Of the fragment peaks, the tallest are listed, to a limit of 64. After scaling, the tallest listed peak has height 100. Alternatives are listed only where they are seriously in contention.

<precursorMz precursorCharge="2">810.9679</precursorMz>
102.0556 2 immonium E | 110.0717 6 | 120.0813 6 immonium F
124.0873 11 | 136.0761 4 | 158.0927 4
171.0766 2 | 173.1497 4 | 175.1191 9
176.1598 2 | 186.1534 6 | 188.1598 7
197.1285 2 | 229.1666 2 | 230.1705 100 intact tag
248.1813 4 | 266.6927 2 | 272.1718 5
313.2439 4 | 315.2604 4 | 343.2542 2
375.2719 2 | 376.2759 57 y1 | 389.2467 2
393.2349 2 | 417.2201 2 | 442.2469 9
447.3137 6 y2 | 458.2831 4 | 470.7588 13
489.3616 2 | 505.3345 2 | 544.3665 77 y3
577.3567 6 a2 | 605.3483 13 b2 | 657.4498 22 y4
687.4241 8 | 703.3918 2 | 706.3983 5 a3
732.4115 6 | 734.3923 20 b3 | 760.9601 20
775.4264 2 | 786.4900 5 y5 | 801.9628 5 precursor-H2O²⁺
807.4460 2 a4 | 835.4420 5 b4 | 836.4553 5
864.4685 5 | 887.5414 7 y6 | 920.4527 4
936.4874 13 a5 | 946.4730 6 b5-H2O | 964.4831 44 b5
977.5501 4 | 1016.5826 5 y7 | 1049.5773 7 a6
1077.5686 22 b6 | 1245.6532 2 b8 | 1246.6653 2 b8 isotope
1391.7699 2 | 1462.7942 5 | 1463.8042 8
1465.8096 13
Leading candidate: [TMT6plex]-FK[Succinyl]ETELPAK[TMT6plex] (strong, 90%)
Mods: a TMT 6/10/11-plex tag on the N-terminus, succinylation on K2 and a TMT 6/10/11-plex tag on K9
Theoretical neutral mass: 1619.9176 Da
Cleavages seen: 7 of 8
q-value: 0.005
From protein: Plectin (Plec, Q9QXS1)
Location: 472-480
Observed mass: 1619.921 Da

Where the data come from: The sample derives from Mus musculus. The sample: strain: C57BL/6 background; material: tibialis anterior muscle; health: mixed: healthy and Duchenne muscular dystrophy models; time: 16 weeks of age; multiplexed genotypes: wild type, mdx, mdx52 (3 mice each); fraction: IEF fraction 35. The peptides come from proteins digested with trypsin. MS/MS on Q Exactive, fragmentation by HCD.